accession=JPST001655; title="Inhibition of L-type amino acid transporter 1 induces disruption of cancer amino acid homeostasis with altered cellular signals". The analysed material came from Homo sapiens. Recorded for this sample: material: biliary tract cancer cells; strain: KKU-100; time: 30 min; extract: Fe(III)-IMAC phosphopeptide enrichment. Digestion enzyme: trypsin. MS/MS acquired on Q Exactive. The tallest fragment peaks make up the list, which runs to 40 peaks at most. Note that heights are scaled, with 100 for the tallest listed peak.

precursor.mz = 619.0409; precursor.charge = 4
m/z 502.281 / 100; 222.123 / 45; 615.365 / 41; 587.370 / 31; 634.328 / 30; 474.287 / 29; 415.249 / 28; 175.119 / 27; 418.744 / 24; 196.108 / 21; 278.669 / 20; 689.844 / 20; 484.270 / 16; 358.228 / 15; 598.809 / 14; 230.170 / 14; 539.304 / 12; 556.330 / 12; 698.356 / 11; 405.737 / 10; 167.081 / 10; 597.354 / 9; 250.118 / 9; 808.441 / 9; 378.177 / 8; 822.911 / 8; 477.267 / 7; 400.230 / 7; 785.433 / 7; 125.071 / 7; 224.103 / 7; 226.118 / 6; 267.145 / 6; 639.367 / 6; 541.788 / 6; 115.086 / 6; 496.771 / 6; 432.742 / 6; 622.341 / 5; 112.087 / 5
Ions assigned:
m/z 112.09: Imm-R-NH3
m/z 175.12: y(1)
m/z 226.12: internal PQ
m/z 230.17: cleaved tag
m/z 278.67: y(4)^2+
m/z 358.23: b(1)
m/z 415.25: b(2)
m/z 474.29: a(3)
m/z 477.27: y(8)-H3PO4^2+
m/z 484.27: b(3)-H2O
m/z 502.28: b(3)
m/z 539.30: y(4)-NH3
m/z 541.79: y(9)-H3PO4^2+
m/z 556.33: y(4)
m/z 587.37: a(4)
m/z 597.35: b(4)-H2O
m/z 598.81: y(10)-H3PO4^2+
m/z 615.37: b(4)
m/z 634.33: y(11)-H3PO4^2+
m/z 639.37: y(5)-H3PO4
m/z 698.36: y(12)-H3PO4^2+
m/z 785.43: b(6)-H3PO4
Sequence: [TMT6plex]-QGSITS[Phospho]PQANEQSVT[Phospho]PQRR
Conf.: 85%
Runners-up: [TMT6plex]-QGSIT[Phospho]SPQANEQSVT[Phospho]PQRR (confidence 10%)
Same sequence; the site is what is uncertain.
Modifications: a TMT 6/10/11-plex tag on the N-terminus, phosphorylation on S6 and phosphorylation on T15; Molecular formula: C92[13C]4H164N31[15N]O40P2; Monoisotopic mass: 2472.1362 Da; Mass error: -0.7 ppm; From protein: Serine/arginine repetitive matrix protein 2 (SRRM2, Q9UQ35); Species: Homo sapiens; Measured neutral mass: 2472.134 Da; Order not fixed by the main ion series: T5-T15, P16-R18